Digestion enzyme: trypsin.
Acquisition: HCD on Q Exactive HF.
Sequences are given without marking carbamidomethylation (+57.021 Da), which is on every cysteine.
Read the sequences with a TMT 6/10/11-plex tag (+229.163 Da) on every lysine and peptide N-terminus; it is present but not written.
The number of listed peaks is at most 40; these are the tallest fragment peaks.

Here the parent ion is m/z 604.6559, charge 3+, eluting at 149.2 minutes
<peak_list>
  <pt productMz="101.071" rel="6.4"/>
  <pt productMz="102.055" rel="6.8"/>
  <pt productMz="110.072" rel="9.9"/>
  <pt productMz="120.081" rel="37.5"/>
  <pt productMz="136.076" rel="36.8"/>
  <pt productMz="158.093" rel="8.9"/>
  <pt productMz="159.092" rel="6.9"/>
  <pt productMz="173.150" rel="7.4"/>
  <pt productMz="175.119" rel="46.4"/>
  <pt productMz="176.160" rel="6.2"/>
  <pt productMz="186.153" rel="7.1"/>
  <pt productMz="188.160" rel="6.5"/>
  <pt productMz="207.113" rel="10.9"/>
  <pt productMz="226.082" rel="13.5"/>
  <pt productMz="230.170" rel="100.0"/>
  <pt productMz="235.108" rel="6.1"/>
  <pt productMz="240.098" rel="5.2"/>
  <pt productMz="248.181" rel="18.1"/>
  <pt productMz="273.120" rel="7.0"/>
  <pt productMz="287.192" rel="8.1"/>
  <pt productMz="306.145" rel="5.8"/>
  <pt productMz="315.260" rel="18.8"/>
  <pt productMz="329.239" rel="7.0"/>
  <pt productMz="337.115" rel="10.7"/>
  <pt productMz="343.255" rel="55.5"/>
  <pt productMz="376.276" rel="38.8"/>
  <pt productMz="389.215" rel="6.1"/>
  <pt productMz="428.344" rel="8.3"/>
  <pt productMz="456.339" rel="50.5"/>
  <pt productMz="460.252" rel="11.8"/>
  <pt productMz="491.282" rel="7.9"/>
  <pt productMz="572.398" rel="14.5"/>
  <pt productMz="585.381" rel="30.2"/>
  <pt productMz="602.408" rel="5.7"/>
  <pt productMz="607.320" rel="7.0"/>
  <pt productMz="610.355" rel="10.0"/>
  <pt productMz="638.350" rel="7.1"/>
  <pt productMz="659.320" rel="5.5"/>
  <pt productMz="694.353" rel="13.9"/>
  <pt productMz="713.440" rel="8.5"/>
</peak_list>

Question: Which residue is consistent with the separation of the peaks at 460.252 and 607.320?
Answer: A gap of 147.068 fits phenylalanine (F), residue mass 147.068.

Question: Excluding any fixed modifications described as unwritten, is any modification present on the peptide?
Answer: No, none to report.

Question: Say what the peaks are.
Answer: 230.170 = tag ion, 343.255 = b1+, 456.339 = b2+, 175.119 = y1+, 120.081 = immonium F, 136.076 = immonium Y, 585.381 = b3+, 315.260 = a1+, 694.353 = y6+, 460.252 = y4+, 207.113 = SF-CO internal, 158.093 = y1-NH3+, 713.440 = b4+, 428.344 = a2+, 273.120 = y2-NH3+, 607.320 = y5+, 102.055 = immonium E, 101.071 = immonium Q, 389.215 = y3+, 235.108 = SF internal, 306.145 = SFA internal

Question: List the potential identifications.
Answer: LIEQNQYSFAVDR (prob. 0.99)

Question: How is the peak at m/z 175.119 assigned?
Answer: What appears at m/z 175.119 is y1+, namely the last residue (R), charge 1+.

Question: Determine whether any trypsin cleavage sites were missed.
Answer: No missed cleavages.

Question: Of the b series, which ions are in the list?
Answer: b1, b2, b3 and b4.

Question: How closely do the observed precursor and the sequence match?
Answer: The calculated m/z equals 604.6545; accordingly, the error equals +2.3 ppm.